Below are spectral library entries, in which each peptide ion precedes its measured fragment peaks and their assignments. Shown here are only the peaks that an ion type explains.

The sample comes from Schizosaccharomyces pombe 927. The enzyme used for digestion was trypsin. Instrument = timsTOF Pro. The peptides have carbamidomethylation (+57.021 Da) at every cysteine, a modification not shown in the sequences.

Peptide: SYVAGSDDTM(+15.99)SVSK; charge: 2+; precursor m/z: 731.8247
-----
223.105	22 a2
251.102	32 b2
350.173	35 b3
567.281	11 y5
668.338	27 y6
898.380	34 y8
921.420	12 y9-CH4SO
985.421	33 y9
1042.445	76 y10
1113.477	51 y11
1212.552	28 y12
1462.642	100 precursor
-----
Confidence in the match: 99%

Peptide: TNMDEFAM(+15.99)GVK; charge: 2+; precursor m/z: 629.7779
-----
347.142	27 b3
450.240	44 y4
521.278	56 y5
604.345	22 y6-CH4SO
668.343	62 y6
733.395	22 y7-CH4SO
797.393	39 y7
848.422	32 y8-CH4SO
912.406	100 y8
1043.451	92 y9
-----
Confidence in the match: 99%

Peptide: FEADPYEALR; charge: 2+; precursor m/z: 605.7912
-----
249.121	11 a2
277.119	12 b2
348.150	4 b3
359.237	3 y3
488.284	10 y4
532.255	2 y9 2+
651.348	14 y5
730.389	2 y6-H2O
748.400	100 y6
863.424	21 y7
934.465	41 y8
1045.499	2 y9-H2O
1063.505	13 y9
-----
Confidence in the match: 99%